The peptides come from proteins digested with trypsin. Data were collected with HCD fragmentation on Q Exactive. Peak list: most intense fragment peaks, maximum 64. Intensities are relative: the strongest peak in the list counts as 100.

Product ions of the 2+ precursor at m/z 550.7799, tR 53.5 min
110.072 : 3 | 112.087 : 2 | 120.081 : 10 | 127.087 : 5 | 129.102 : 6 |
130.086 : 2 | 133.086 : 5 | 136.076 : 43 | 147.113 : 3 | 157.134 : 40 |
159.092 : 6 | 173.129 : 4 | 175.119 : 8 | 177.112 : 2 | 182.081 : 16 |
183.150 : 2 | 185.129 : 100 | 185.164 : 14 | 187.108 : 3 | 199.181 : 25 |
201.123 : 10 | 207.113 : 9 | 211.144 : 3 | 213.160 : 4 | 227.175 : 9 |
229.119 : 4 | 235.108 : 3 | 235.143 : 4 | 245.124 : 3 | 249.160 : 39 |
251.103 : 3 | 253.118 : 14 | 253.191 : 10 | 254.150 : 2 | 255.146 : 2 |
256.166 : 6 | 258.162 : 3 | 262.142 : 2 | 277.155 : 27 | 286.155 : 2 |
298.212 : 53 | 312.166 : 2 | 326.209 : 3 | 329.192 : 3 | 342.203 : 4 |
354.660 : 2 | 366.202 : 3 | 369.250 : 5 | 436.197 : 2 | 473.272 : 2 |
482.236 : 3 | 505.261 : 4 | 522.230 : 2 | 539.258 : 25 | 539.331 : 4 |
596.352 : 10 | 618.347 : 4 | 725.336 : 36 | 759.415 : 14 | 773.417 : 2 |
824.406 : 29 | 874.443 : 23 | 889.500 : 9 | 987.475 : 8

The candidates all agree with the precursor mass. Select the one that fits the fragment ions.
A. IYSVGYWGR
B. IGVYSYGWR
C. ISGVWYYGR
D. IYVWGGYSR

Answer: D (IYVWGGYSR). Ion matches (b and y): 4 for A, 2 for B, 3 for C and 7 for D.

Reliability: firm, 99%
Labelled peaks: 175.119 -> y1 +R; 482.236 -> y4 +GYS; 539.258 -> y5 +G; 725.336 -> y6 +W; 824.406 -> y7 +V; 987.475 -> y8 +Y; 277.155 -> b2 +IY; 245.124 -> y2-17; 522.230 -> y5-17; 354.660 -> y6-17^2+; 249.160 -> a2; 112.087 -> Imm-R-17; 136.076 -> Imm-Y; 159.092 -> Imm-W